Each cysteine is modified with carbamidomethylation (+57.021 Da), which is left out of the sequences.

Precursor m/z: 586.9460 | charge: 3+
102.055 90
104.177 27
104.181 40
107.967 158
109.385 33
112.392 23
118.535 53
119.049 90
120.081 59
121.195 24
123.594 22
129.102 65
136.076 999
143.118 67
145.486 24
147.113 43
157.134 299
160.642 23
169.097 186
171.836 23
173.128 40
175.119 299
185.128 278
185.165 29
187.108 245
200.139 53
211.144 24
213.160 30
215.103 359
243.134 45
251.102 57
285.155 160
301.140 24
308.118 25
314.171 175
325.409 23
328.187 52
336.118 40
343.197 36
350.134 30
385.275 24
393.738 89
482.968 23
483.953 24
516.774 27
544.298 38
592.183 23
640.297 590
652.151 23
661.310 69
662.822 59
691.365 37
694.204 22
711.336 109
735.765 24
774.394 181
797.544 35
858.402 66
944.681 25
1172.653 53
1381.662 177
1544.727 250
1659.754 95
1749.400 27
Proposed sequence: VDYGEYMDKNNVRR
P(correct): 0.99
Not ruled out: none close
Modified residues: none
Calculated monoisotopic mass: 1757.8155 Da
Bonds covered: 7 of 13
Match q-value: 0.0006
Precursor neutral mass: 1757.816 Da
Order not fixed by the main ion series: E5-Y6, M7-D8, K9-R13
Ion assignments: immonium E at 102.055; immonium Y at 136.076; y(1) at 175.119; a(2) at 187.108; b(2) at 215.103; int DYG at 336.118; int YGE at 350.134; y(6)++ at 393.738; y(8)++ at 516.774; y(10)++ at 662.822; y(11) at 1381.662; y(12) at 1544.727; y(13) at 1659.754

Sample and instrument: Sample organism: Mus musculus. Enzyme: trypsin. Acquired on Q Exactive HF. These are deconvoluted peaks, so an ion of higher charge, the precursor included, can appear at its 1+ m/z.